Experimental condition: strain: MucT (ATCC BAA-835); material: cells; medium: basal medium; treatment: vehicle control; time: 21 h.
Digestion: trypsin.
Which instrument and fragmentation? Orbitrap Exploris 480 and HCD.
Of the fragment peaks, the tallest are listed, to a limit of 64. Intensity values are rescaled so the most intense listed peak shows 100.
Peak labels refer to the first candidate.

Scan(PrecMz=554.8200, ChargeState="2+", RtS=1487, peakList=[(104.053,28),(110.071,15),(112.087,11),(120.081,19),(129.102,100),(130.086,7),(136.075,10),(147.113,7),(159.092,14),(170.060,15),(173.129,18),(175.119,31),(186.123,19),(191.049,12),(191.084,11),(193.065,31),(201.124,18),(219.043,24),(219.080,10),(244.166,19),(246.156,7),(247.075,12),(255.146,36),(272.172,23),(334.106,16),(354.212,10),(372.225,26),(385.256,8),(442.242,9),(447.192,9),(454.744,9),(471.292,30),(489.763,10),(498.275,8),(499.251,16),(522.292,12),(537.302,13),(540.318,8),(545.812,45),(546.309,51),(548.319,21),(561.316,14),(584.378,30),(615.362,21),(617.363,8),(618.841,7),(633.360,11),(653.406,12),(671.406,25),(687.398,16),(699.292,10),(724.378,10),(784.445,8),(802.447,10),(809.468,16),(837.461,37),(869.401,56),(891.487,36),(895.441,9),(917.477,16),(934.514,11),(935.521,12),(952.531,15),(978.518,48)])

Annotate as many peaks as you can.
m/z 112.09: immonium R-NH3
m/z 120.08: immonium F
m/z 136.08: immonium Y
m/z 173.13: a2
m/z 175.12: y1
m/z 201.12: b2
m/z 255.15: y2-NH3
m/z 272.17: y2
m/z 385.26: y3
m/z 489.76: y8-NH3 2+
m/z 498.28: y8 2+
m/z 545.81: parent-H2O 2+
m/z 546.31: parent-NH3 2+
m/z 548.32: y4
m/z 561.32: b5
m/z 687.40: y5-NH3
m/z 724.38: b6
m/z 809.47: a7
m/z 837.46: b7
m/z 891.49: y7-NH3
m/z 934.51: b8
m/z 935.52: b8 isotope
m/z 978.52: y8-NH3

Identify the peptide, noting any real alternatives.
LSGFRYLPR 99%
Probable second peptide in the scan: SGKVVLSMDCA (2+, m/z 555.27): y2 193.07, b4 372.23, b5 471.29, b6 584.38, b7 671.41, b8 802.45, b9 917.48